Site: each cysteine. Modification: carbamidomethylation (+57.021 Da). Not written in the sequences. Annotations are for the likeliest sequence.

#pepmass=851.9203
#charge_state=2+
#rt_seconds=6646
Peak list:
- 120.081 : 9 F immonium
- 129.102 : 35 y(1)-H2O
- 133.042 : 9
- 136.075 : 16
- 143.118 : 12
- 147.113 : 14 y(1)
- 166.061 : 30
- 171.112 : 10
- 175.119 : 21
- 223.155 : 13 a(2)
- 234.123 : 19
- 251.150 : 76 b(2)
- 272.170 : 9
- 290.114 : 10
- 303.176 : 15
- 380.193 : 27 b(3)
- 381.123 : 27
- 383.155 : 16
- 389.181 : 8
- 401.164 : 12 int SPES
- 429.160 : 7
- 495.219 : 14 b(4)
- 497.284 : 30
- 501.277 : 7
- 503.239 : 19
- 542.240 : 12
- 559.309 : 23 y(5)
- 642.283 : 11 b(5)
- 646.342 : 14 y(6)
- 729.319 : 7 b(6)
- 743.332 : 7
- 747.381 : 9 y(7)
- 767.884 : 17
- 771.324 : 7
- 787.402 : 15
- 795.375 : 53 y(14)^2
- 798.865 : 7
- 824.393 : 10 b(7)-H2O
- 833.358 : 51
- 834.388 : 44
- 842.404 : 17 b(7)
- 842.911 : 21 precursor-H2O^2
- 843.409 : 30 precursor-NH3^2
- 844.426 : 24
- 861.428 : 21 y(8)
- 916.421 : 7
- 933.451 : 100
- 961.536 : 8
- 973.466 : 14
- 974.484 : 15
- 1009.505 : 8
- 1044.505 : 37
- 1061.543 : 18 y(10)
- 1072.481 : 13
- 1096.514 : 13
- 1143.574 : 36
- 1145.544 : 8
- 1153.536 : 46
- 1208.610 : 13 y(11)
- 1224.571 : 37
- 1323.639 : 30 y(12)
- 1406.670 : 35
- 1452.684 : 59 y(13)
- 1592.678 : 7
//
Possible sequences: {"IHEDFSINTSPESVK": 0.99}
Modifications: none | Formula: C74H115N19O27 | Monoisotopic mass: 1701.8210 Da | Error: +3.0 ppm | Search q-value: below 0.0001
Likely interfering peptide: YGCVAGYPNGTFAGNR, 2+, precursor 852.38. Ions: y(1) 175.119, b(3) 381.123, y(9) 933.451, y(10) 1096.514, y(11) 1153.536, y(12) 1224.571

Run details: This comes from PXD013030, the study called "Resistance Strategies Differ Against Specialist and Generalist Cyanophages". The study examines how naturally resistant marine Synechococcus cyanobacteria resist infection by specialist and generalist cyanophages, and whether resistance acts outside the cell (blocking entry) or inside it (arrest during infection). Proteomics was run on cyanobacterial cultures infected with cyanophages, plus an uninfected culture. Experimental condition: organism: Synechococcus; treatment: cyanophage infection. Proteolysis: trypsin. Tandem mass spectra were obtained on Q Exactive by means of HCD fragmentation.